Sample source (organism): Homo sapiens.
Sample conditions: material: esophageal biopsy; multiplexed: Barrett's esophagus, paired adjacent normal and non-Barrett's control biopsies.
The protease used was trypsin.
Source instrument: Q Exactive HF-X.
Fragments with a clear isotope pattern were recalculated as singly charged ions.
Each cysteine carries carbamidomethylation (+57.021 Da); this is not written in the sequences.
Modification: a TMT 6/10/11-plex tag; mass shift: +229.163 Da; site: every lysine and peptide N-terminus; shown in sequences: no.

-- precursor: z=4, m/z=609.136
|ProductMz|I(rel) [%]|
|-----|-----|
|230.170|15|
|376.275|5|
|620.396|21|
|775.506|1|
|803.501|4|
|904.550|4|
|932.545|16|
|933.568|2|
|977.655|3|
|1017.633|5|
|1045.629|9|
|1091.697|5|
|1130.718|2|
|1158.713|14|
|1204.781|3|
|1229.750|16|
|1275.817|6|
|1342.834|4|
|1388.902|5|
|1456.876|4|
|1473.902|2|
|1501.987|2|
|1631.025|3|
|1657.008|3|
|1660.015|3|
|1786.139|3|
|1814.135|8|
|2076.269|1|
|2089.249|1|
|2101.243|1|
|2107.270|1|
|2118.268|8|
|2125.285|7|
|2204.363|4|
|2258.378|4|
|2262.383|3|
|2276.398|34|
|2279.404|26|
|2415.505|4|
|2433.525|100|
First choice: SKEEILAINKPFK
Est. probability: 0.99
Runners-up: none in contention
Share of listed intensity explained: 71% | Bonds covered: 9 of 12 | Protein: Cocaine esterase (CES2, O00748) | Protein positions: 296-308 | Organism: Homo sapiens | Observed mass: 2432.515 Da | Order not fixed by the main ion series: S1-E3, P11-F12
What each peak is:
376.275: y1
620.396: y3
977.655: y4
1091.697: y5
1204.781: y6
1275.817: y7
1388.902: y8
1501.987: y9
1631.025: y10
803.501: b3
932.545: b4
1045.629: b5
1158.713: b6
1229.750: b7
1342.834: b8
1456.876: b9
1814.135: b10
775.506: a3
904.550: a4
1017.633: a5
1130.718: a6
1786.139: a10
2433.525: p
230.170: whole tag